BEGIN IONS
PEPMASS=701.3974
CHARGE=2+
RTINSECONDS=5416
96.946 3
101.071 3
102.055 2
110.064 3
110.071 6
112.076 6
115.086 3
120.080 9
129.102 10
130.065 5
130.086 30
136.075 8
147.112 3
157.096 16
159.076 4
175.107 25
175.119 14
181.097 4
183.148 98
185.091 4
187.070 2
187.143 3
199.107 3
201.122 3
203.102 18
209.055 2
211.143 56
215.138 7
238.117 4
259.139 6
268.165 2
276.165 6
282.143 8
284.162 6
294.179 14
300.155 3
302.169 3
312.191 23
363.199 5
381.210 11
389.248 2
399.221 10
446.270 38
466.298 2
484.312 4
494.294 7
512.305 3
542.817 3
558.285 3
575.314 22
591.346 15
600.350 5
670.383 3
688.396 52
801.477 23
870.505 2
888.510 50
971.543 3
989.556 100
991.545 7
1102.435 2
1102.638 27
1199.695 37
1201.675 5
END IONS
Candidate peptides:
1) TTPLTSILEGITR | 0.99
Modified residues: none
Molecular formula: C61H108N16O21
Theoretical neutral mass: 1400.7875 Da
Precursor error: -5.2 ppm
Explained intensity: 81%
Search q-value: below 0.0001
Measured neutral mass: 1400.780 Da
Labelled peaks:
* 102.06 = imm. E
* 159.08 = int(EG-CO)
* 175.11 = a2
* 175.12 = y1
* 181.10 = int(TP-H2O)
* 183.15 = int(PL-CO)
* 185.09 = b2-H2O
* 187.07 = int(EG)
* 187.14 = int(LT-CO)
* 199.11 = int(TP)
* 201.12 = int(SI)
* 203.10 = b2
* 211.14 = int(PL)
* 215.14 = int(LT)
* 259.14 = y2-NH3
* 276.17 = y2
* 282.14 = b3-H2O
* 294.18 = int(TPL-H2O)
* 300.16 = b3
* 302.17 = int(LTS)
* 312.19 = int(TPL)
* 389.25 = y3
* 399.22 = int(PLTS)
* 446.27 = y4
* 512.31 = int(PLTSI)
* 542.82 = y10-H2O²⁺
* 558.29 = y5-NH3
* 575.31 = y5
* 591.35 = y11-H2O²⁺
* 600.35 = y11²⁺
* 670.38 = y6-H2O
* 688.40 = y6
* 801.48 = y7
* 870.51 = y8-H2O
* 888.51 = y8
* 971.54 = y9-H2O
* 989.56 = y9
* 1102.64 = y10
* 1199.70 = y11

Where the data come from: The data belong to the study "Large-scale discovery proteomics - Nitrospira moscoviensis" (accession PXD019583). The sample was obtained from Nitrospira moscoviensis. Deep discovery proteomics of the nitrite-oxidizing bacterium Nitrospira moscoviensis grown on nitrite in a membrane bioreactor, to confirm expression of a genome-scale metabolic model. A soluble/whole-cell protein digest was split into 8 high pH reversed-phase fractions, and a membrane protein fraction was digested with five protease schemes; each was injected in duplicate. The sample: run type: fraction series; strain: M-1; genome: NZ_CP011801.1; material: cells; medium: NOB mineral salts medium with nitrite; setting: membrane bioreactor, steady state; extract: soluble protein fraction, high pH reversed-phase fractionated; fraction: high pH fraction 6. The proteins underwent trypsin digestion. Which instrument? Q Exactive.